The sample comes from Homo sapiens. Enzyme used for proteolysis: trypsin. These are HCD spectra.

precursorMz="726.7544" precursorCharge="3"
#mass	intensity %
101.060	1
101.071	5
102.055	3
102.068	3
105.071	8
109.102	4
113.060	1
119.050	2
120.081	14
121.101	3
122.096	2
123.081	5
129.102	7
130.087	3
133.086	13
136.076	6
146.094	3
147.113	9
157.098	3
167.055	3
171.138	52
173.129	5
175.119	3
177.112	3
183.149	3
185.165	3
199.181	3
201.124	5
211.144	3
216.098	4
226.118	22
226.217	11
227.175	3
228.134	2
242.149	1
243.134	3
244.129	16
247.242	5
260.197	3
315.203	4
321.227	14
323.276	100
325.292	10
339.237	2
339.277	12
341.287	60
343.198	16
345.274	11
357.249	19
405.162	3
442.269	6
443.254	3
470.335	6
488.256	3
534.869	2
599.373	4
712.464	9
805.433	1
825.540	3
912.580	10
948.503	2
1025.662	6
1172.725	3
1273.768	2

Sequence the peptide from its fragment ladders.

Precursor neutral mass is 2177.241 Da (m/z 726.7544, charge state 3+).

y ions read from the C-terminal end; the starting point is water plus a proton (19.018):
y1 147.113: +128.095 = K
y2 260.197: +113.084 = L/I
y3 357.249: +97.052 = P
y4 470.335: +113.086 = L/I
y5 599.373: +129.038 = E
y6 712.464: +113.091 = L/I
y7 825.540: +113.076 = L/I
y8 912.580: +87.040 = S
y9 1025.662: +113.082 = L/I
y10 1172.725: +147.063 = F
y11 1273.768: +101.043 = T
Mass difference, last y ion to MH+: 904.48 = an unassigned stretch

Here is the b series, read from the N-terminus and starting from a proton (1.007):
b2 244.129: +243.122 = a gap that may be D + K, or R + S (this step gives no order)
b3 343.198: +99.069 = V
b4 442.269: +99.071 = V

The complement of y 1273.768 lies 463.22 from b 442.269: an unassigned stretch

Result: {243.122}VV{463.22}TFLSLLELPLK, incomplete where a mass is shown. Mass does not tell L from I, so L stands for either.

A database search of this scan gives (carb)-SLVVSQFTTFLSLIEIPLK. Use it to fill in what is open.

- (carb)-SL: calculated 243.122, observed 243.122
- SQFT: calculated 463.207, observed 463.22
Calculated mass 2177.235 Da; observed 2177.241 Da.

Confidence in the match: confident
Interpreted peaks:
226.118 b2-H2O
357.249 y3
244.129 b2
343.198 b3
120.081 F immonium
912.580 y8
147.113 y1
712.464 y6
129.102 y1-H2O
442.269 b4
470.335 y4
1025.662 y9
101.071 Q immonium
599.373 y5
315.203 a3
130.087 y1-NH3
443.254 int. SLIE
260.197 y2
1172.725 y10
825.540 y7
102.055 E immonium
339.237 y3-H2O
1273.768 y11